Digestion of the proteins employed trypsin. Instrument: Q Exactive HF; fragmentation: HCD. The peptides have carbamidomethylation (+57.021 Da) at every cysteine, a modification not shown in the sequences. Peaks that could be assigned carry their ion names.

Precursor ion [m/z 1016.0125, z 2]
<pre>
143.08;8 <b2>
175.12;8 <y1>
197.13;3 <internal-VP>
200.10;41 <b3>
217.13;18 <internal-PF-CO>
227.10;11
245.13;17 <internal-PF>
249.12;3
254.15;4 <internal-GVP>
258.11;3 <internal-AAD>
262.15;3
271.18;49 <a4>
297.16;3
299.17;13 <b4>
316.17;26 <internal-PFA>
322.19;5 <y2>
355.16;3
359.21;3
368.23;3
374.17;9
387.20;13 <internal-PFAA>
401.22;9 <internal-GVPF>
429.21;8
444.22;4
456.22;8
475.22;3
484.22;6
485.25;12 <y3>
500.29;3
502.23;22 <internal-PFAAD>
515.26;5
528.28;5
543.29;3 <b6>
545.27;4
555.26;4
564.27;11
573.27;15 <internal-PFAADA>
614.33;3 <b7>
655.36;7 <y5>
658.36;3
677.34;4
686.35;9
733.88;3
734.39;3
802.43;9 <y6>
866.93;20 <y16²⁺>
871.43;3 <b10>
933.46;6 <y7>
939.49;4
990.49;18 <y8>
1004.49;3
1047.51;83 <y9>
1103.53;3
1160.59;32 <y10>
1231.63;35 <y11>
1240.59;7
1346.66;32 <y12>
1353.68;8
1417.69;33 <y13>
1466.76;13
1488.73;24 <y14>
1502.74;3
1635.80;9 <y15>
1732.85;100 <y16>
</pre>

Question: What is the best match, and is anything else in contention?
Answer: AAGVPFAADAIGGMFGIYFR 99%

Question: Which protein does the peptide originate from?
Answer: Glutamate-1-semialdehyde 2,1-aminomutase (hemL, Q0KDN9), residues 346 to 365.

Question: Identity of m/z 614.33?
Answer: Ion: b7. m/z: 614.33. Corresponds to the first 7 residues (AAGVPFA), charge 1+.

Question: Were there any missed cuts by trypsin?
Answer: No, none.

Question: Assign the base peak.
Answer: Peak m/z 1732.85 -> y16: the last 16 residues (PFAADAIGGMFGIYFR), charge 1+.